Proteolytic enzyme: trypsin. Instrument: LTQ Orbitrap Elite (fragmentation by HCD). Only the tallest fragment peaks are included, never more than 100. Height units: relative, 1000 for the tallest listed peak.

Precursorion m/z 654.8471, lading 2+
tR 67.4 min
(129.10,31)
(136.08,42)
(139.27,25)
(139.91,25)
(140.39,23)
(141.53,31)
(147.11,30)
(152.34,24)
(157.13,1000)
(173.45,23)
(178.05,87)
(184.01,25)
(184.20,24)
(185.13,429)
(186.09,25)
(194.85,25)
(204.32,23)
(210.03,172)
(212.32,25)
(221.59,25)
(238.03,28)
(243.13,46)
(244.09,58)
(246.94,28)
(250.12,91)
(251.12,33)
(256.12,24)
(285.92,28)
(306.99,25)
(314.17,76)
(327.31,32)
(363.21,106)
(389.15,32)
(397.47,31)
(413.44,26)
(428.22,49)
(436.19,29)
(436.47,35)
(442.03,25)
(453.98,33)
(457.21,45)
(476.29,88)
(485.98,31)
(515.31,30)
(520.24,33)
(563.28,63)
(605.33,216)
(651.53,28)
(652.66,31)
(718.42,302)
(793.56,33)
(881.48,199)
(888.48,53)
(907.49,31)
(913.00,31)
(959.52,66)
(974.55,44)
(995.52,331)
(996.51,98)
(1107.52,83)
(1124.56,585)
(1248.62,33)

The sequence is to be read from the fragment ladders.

With m/z 654.8471 and charge 2+, the precursor has a neutral mass of 1307.680 Da.

Reading from the C-terminal end, the y series starts at water plus a proton (19.018):
y1 147.11: +128.09 = K
y2 250.12: +103.01 = C
y3 363.21: +113.09 = L/I
y4 476.29: +113.08 = L/I
y5 605.33: +129.04 = E
y6 718.42: +113.09 = L/I
y7 881.48: +163.06 = Y
y8 995.52: +114.04 = N
y9 1124.56: +129.04 = E
The gap from the last y ion to the whole peptide (MH+) is 184.13, which corresponds to a gap (could be A + L/I, in either order)

b ladder, read from the N-terminal end, beginning with a proton (1.007):
b2 185.13: +184.12 = a gap (could be A + L/I, in either order)
b3 314.17: +129.04 = E
b4 428.22: +114.05 = N

The steps fix <gap 184.12>ENYLELLCK, where a mass stands for residues that they leave open. Leu and Ile weigh the same, so both are written L.

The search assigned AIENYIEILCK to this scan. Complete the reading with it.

The gap of 184.12 is AI, calculated 184.121.
Its calculated mass is 1307.680 Da, and the precursor gives 1307.680.

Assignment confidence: confident, 99%
Fragment annotation: 129.10 y1-H2O, 136.08 immonium Y, 147.11 y1, 157.13 a2, 185.13 b2, 243.13 internal IE, 244.09 internal EN, 250.12 y2, 314.17 b3, 363.21 y3, 428.22 b4, 476.29 y4, 520.24 internal IENY, 605.33 y5, 718.42 y6, 881.48 y7, 995.52 y8, 1124.56 y9